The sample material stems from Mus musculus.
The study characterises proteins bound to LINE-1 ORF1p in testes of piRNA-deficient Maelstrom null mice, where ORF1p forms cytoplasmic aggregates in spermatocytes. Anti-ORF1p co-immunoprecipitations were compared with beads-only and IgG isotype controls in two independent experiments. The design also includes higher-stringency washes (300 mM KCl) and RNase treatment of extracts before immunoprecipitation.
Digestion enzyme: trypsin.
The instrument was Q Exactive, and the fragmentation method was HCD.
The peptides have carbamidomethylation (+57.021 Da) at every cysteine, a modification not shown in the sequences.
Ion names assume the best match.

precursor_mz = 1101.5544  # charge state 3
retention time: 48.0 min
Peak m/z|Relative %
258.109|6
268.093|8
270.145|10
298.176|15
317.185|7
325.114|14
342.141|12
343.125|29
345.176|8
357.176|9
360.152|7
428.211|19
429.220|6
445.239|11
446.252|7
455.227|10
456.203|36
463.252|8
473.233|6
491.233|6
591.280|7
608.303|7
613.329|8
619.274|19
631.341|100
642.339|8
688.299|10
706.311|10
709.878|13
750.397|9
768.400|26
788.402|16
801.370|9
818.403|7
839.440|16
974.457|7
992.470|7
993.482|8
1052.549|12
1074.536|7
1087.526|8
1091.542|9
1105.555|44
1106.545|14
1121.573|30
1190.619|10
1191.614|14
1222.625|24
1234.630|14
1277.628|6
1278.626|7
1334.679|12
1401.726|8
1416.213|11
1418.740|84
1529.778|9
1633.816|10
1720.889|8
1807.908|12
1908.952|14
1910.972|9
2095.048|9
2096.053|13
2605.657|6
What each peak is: 1091.542 y10, 2095.048 y20, 1105.555 y21^2 +D, 1807.908 b17, 1234.630 b24^2, 445.239 b8-NH3^2, 1074.536 b10-H2O, 2096.053 y20 iso1
Call: ALRGHSHFVSDVVISSDGQFALSGSWDGTLR via the M+1 peak
Match probability: 50%
Also possible: HGPSSNVEALEKASILTSSFTAEDDRGGSVIK, 5%; ALRGHSHFVSDVVISSDGQ[Deamidated]FALSGSWDGTLR, 5%